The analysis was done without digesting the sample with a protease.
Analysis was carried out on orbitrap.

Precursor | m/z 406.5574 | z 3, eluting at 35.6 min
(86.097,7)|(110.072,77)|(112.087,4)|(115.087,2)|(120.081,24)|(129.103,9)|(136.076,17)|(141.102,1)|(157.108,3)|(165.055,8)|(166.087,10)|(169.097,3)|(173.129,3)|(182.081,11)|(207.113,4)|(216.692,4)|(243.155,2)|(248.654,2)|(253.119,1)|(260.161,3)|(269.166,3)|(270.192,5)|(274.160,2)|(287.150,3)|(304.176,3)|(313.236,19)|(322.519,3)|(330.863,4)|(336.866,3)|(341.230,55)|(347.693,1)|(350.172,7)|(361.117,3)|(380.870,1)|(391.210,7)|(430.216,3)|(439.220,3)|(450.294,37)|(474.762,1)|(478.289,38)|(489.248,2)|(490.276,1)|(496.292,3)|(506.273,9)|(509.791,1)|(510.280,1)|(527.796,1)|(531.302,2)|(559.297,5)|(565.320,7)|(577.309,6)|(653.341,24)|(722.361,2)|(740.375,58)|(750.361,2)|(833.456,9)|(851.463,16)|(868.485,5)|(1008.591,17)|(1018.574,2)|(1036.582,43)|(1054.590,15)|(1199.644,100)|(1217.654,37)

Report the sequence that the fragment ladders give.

Converting the precursor at m/z 406.5574 (3+) to neutral mass gives 1216.650 Da.

From the C-terminus, the y series, with water plus one proton (19.018) as its origin:
y1 182.081: +163.063 = Y
y2 253.119: +71.038 = A
y3 350.172: +97.053 = P
y4 506.273: +156.101 = R
y5 653.341: +147.068 = F
y6 740.375: +87.034 = S
Delta (MH+ - last y): 477.28 = unidentified residues

For the b series, read from the N-terminus and start from a proton (1.007):
b2 270.192: +269.185 = maybe L/I + R; order not shown
b3 341.230: +71.038 = A
b4 478.289: +137.059 = H
b5 565.320: +87.031 = S
b7 868.485: +303.165 = maybe F + R; order not shown
b9 1036.582: +168.097 = maybe A + P; order not shown
MH+ less water exceeds the last b ion by 163.07, corresponding to Y

These steps get as far as (269.185 Da)AHSFRPAY, leaving the gaps open.

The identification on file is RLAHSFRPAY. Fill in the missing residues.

- RL: calculated 269.185, observed 269.185
The peptide's calculated mass is 1216.647 Da.

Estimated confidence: 99%
Ion assignments: {"imm(L/I)": 86.10, "imm(H)": 110.07, "imm(R-NH3)": 112.09, "imm(F)": 120.08, "imm(Y)": 136.08, "internal PA-CO": 141.10, "internal PA": 169.10, "y1": 182.08, "y2": 253.12, "b2": 270.19, "b5-H2O 2+": 274.16, "internal FR": 304.18, "a3": 313.24, "b3": 341.23, "b6-H2O 2+": 347.69, "y3": 350.17, "internal SFR": 391.21, "y7-H2O 2+": 430.22, "y7 2+": 439.22, "a4": 450.29, "b8-NH3 2+": 474.76, "b4": 478.29, "y4-NH3": 489.25, "y4": 506.27, "b9-H2O 2+": 509.79, "b9-NH3 2+": 510.28, "b5": 565.32, "y5": 653.34, "y6-H2O": 722.36, "y6": 740.38, "b7-NH3": 851.46, "b7": 868.49, "a9": 1008.59, "b9-H2O": 1018.57, "b9": 1036.58, "precursor": 1217.65}